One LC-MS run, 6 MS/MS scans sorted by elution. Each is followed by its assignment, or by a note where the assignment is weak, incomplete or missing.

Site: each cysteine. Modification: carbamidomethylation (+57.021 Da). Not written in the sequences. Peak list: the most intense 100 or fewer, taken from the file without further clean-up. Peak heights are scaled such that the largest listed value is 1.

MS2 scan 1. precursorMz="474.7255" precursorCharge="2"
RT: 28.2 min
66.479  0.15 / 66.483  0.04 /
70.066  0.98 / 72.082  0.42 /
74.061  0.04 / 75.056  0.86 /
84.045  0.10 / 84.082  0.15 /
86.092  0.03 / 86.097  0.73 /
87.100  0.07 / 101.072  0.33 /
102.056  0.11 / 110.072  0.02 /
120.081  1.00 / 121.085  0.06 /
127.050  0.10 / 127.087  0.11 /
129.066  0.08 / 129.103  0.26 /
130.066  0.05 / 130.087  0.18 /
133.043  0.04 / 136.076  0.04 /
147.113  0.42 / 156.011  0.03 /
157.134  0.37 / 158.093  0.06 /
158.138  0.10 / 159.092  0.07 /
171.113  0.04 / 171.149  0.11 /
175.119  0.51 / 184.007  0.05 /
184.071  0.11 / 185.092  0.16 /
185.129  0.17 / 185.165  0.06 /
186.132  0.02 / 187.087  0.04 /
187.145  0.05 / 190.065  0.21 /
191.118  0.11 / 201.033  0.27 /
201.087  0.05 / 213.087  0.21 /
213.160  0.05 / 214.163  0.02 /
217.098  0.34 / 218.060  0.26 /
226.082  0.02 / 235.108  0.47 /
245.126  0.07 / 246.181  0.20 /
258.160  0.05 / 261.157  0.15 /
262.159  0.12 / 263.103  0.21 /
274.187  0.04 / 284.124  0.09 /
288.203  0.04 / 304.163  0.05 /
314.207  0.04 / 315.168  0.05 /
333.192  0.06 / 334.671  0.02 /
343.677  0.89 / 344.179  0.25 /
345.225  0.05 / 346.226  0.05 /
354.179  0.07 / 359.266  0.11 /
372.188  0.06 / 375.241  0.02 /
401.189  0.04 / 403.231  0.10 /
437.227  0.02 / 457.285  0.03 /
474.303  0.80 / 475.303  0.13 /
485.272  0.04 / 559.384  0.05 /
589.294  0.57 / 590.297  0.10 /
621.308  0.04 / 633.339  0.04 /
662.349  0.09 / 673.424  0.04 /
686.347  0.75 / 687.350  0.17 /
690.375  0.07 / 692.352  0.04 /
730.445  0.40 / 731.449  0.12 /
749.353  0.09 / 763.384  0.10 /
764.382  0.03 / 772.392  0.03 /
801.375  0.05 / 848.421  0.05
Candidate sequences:
* FDPDAVER: 75%
Measured neutral mass: 947.436 Da
Explained peaks:
m/z 70.066: imm P
m/z 72.082: imm V
m/z 84.045: imm E-H2O
m/z 102.056: imm E
m/z 120.081: imm F
m/z 121.085: imm F 13C
m/z 158.093: y1-NH3
m/z 175.119: y1
m/z 235.108: a2
m/z 263.103: b2
m/z 284.124: int PDA
m/z 304.163: y2
m/z 334.671: y6-H2O 2+
m/z 343.677: y6 2+
m/z 344.179: y6 2+ 13C
m/z 401.189: y7 2+
m/z 403.231: y3
m/z 589.294: y5
m/z 590.297: y5 13C
m/z 686.347: y6
m/z 687.350: y6 13C
m/z 801.375: y7

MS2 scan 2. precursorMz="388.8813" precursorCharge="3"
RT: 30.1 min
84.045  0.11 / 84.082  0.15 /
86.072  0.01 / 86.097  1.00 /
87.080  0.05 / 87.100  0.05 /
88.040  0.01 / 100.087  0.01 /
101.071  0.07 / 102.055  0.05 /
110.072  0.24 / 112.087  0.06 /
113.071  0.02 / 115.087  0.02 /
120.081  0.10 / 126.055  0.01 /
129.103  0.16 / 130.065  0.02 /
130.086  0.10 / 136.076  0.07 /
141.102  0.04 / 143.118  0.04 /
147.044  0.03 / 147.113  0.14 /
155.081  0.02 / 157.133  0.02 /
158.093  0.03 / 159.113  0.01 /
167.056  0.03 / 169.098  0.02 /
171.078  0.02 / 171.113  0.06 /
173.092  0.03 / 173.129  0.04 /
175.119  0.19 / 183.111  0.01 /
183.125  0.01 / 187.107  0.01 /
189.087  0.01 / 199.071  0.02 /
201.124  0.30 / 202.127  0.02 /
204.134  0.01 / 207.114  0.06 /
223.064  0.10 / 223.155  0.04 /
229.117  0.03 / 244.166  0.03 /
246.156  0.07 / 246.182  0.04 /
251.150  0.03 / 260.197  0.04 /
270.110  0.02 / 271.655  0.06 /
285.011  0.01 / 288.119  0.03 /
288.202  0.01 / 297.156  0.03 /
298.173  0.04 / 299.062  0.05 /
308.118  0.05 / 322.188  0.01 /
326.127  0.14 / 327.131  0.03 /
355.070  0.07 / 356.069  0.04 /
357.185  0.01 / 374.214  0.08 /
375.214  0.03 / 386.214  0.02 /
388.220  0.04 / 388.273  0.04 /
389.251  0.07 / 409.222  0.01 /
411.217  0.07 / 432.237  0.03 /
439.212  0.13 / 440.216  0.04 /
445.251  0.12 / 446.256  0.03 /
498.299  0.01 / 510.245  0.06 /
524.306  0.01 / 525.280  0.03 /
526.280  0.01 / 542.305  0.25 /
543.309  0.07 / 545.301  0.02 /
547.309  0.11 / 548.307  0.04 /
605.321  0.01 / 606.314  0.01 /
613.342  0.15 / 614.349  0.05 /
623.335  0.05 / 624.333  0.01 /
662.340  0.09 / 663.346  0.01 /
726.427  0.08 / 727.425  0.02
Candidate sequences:
* LGMHIAPAQAR: 90%
PTMs: none; Theoretical neutral mass: 1163.6233 Da; Error: -1.1 ppm; Measured neutral mass: 1163.622 Da
Explained peaks:
m/z 84.045: imm Q-NH3
m/z 86.097: imm L/I
m/z 87.100: imm L/I 13C
m/z 101.071: imm Q
m/z 110.072: imm H
m/z 112.087: imm R-NH3
m/z 141.102: int AP-CO
m/z 143.118: a2
m/z 158.093: y1-NH3
m/z 169.098: int AP
m/z 171.113: b2
m/z 175.119: y1
m/z 223.155: int HI-CO
m/z 246.156: y2
m/z 251.150: int HI
m/z 271.655: y5 2+
m/z 297.156: int PAQ
m/z 322.188: int HIA
m/z 326.127: int GMH
m/z 327.131: int GMH 13C
m/z 357.185: y3-NH3
m/z 374.214: y3
m/z 375.214: y3 13C
m/z 411.217: a4
m/z 439.212: b4
m/z 440.216: b4 13C
m/z 445.251: y4
m/z 446.256: y4 13C
m/z 525.280: y5-NH3
m/z 526.280: y5-NH3 13C
m/z 542.305: y5
m/z 543.309: y5 13C
m/z 605.321: b6-H2O
m/z 613.342: y6
m/z 614.349: y6 13C
m/z 623.335: b6
m/z 624.333: b6 13C
m/z 726.427: y7
m/z 727.425: y7 13C

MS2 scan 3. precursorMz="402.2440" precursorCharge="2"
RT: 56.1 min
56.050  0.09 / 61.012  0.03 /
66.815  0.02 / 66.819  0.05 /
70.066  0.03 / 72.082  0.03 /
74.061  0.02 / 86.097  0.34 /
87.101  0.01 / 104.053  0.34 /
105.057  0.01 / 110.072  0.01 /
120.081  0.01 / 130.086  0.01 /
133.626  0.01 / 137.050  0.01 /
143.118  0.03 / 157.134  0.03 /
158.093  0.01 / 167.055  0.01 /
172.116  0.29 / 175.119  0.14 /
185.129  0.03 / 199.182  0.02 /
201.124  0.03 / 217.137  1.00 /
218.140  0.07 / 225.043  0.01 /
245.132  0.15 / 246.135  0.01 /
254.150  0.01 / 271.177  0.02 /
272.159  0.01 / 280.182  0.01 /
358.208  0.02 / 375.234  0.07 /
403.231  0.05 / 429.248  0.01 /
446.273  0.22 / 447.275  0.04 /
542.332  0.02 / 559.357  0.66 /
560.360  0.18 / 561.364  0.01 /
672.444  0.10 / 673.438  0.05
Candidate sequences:
* MILASLR: 90%
PTMs: none; Theoretical neutral mass: 802.4735 Da; Error: -0.1 ppm; Protein match: Transcriptional regulator, GntR family (Pden_3677, A1B8A0); Measured neutral mass: 802.473 Da
Explained peaks:
m/z 86.097: imm L/I
m/z 87.101: imm L/I 13C
m/z 104.053: imm M
m/z 105.057: imm M 13C
m/z 157.134: int LA-CO
m/z 158.093: y1-NH3
m/z 175.119: y1
m/z 185.129: int LA
m/z 201.124: int SL
m/z 217.137: a2
m/z 218.140: a2 13C
m/z 245.132: b2
m/z 246.135: b2 13C
m/z 254.150: int LAS-H2O
m/z 271.177: y2-NH3
m/z 272.159: int LAS
m/z 280.182: y5 2+
m/z 358.208: y3-NH3
m/z 375.234: y3
m/z 446.273: y4
m/z 447.275: y4 13C
m/z 542.332: y5-NH3
m/z 559.357: y5
m/z 560.360: y5 13C
m/z 561.364: y5 13C2
m/z 672.444: y6

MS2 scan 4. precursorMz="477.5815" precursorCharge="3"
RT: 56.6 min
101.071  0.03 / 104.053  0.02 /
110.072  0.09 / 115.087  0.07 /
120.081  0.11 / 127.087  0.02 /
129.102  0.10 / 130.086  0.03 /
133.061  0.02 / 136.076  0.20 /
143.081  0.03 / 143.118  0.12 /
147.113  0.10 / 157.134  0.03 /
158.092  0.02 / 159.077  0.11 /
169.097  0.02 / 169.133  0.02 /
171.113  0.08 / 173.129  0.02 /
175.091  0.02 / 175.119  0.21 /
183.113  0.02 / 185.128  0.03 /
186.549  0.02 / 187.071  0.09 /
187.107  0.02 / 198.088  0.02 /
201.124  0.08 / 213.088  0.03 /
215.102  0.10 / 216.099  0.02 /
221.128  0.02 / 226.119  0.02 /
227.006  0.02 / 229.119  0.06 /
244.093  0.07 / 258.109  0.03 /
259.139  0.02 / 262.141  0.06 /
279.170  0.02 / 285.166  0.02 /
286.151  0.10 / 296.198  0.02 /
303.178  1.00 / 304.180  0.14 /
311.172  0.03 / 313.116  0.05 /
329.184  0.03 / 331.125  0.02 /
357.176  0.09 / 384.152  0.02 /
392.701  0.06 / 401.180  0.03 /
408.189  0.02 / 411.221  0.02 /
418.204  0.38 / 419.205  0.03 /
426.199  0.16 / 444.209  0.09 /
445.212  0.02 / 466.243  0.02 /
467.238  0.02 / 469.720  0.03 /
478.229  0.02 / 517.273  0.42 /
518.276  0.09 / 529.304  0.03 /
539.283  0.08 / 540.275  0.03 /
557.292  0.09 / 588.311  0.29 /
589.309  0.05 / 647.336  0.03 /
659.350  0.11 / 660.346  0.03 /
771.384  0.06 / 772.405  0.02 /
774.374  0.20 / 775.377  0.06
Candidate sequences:
* LDQSLVDAAVDQR selected as M+1: 90%
PTMs: none; Theoretical neutral mass: 1428.7209 Da; Measured neutral mass: 1429.723 Da (M+1 peak)
Explained peaks:
m/z 101.071: imm Q
m/z 115.087: int AA-CO
m/z 143.081: int AA
m/z 143.118: int AV-CO
m/z 158.092: y1-NH3
m/z 159.077: int DA-CO
m/z 171.113: int AV
m/z 175.119: y1
m/z 187.071: int DA
m/z 187.107: int VD-CO
m/z 198.088: int QS-H2O
m/z 201.124: a2
m/z 215.102: int VD
m/z 216.099: int QS
m/z 229.119: b2
m/z 244.093: int DQ
m/z 258.109: int DAA
m/z 259.139: y4 2+
m/z 285.166: y2-H2O
m/z 286.151: y2-NH3
m/z 303.178: y2
m/z 304.180: y2 13C
m/z 313.116: int DQS-H2O
m/z 329.184: a3
m/z 331.125: int DQS
m/z 357.176: b3
m/z 401.180: y3-NH3
m/z 418.204: y3
m/z 419.205: y3 13C
m/z 426.199: b4-H2O
m/z 444.209: b4
m/z 445.212: b4 13C
m/z 517.273: y4
m/z 518.276: y4 13C
m/z 539.283: b5-H2O
m/z 557.292: b5
m/z 588.311: y5
m/z 589.309: y5 13C
m/z 659.350: y6
m/z 771.384: b7
m/z 774.374: y7
m/z 775.377: y7 13C

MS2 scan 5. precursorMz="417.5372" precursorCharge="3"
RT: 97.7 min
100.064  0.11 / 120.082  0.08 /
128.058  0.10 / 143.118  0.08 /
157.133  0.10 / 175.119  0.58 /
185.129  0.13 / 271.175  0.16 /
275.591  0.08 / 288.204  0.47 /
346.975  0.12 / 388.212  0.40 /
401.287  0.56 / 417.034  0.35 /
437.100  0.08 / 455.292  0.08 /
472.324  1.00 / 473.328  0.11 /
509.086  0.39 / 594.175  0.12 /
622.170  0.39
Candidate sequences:
* MSADEMNALLR: 75%
Measured neutral mass: 1249.590 Da
Explained peaks:
m/z 157.133: int AL-CO
m/z 175.119: y1
m/z 185.129: int AL
m/z 271.175: y2-NH3
m/z 288.204: y2
m/z 401.287: y3
m/z 455.292: y4-NH3
m/z 472.324: y4
m/z 473.328: y4 13C

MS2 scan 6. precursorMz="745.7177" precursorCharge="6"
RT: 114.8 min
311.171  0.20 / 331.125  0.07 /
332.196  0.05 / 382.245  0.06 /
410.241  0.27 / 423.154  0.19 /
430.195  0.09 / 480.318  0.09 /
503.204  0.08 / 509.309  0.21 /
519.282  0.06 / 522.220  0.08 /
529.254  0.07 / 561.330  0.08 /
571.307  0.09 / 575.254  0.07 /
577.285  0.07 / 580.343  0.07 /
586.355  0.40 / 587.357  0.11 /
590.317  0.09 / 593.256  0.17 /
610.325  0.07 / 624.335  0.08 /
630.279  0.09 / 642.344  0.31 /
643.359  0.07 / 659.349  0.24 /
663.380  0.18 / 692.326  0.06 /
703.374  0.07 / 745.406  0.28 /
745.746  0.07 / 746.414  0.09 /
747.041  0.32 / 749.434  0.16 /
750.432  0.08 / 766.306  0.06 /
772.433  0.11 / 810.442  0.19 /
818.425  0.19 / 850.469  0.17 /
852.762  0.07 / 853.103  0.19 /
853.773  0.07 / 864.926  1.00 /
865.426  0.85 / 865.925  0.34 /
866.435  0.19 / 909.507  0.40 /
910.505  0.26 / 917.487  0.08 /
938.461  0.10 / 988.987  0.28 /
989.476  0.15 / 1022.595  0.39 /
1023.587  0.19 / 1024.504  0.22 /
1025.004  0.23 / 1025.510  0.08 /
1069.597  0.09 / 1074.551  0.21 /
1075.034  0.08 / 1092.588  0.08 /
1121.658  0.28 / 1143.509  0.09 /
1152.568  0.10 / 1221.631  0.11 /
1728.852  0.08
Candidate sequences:
* LVATGEAPLGIVYGSDAVAEPGVGVVATFPADSHEEITYPAAVTK: 90%
PTMs: none; Theoretical neutral mass: 4468.2690 Da; Error: -1.4 ppm; Measured neutral mass: 4468.263 Da
Explained peaks:
m/z 311.171: int PGVG
m/z 331.125: int GSDA
m/z 410.241: int PGVGV
m/z 423.154: int YGSD
m/z 480.318: int PLGIV
m/z 509.309: int PGVGVV
m/z 571.307: b6
m/z 586.355: y6
m/z 587.357: y6 13C
m/z 624.335: b7-H2O
m/z 642.344: b7
m/z 749.434: y7
m/z 750.432: y7 13C
m/z 850.469: y8
m/z 852.762: y25 3+
m/z 853.103: y25 3+ 13C
m/z 864.926: y16 2+
m/z 865.426: y16 2+ 13C
m/z 865.925: y16 2+ 13C2
m/z 909.507: b10
m/z 910.505: b10 13C
m/z 938.461: y17 2+
m/z 988.987: y18 2+
m/z 1022.595: b11
m/z 1024.504: y19 2+
m/z 1025.004: y19 2+ 13C
m/z 1025.510: y19 2+ 13C2
m/z 1092.588: y10
m/z 1121.658: b12
m/z 1221.631: y11
m/z 1728.852: y16

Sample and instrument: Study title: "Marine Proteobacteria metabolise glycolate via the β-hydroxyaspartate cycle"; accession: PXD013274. Sample species: Paracoccus denitrificans PD1222. Sample conditions: strain: PD1222; material: cells; time: mid-exponential phase; extract: SDS lysate, tryptic peptides (SP3). Proteolysis was carried out with trypsin. The instrument used was Q Exactive.